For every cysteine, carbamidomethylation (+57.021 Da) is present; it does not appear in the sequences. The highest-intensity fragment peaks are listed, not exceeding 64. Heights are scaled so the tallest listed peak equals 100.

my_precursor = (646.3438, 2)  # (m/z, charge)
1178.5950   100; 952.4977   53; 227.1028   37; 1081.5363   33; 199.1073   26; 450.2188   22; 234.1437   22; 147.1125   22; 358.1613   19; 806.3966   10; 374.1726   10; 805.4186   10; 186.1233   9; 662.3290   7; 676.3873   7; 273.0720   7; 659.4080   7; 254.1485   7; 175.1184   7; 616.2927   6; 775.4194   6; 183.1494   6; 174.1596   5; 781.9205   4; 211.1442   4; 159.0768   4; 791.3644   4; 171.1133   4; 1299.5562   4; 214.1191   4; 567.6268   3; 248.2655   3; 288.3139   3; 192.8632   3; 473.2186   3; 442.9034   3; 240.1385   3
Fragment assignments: y1 (147.1125) | y2 (234.1437) | y4 (450.2188) | y6 (676.3873) | y7 (805.4186) | y8 (952.4977) | y9 (1081.5363) | y10 (1178.5950) | b2 (211.1442) | b5 (616.2927) | a2 (183.1494) | internal PE-CO (199.1073) | internal PE (227.1028) | internal PEF (374.1726)
Call: IPEFELISESK 99%
Modified residues: none
Theoretical neutral mass: 1290.6707 Da
Precursor mass error: +1.8 ppm
Intensity explained: 73%
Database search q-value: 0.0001
Taxon: Caenorhabditis elegans
Precursor neutral mass: 1290.673 Da
Stretches of unproven order: S8-E9

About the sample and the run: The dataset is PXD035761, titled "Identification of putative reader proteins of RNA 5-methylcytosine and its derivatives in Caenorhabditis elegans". The sample was prepared from Caenorhabditis elegans. Sample conditions: material: whole worm lysate, RNA bait pulldown; time: gravid adult; medium: NGM plates with E. coli HB101. Digestion was done with trypsin. Spectra were acquired on Q Exactive. Peaks come from MaxQuant's processed lists, in which most multiply charged fragments are given as 1+.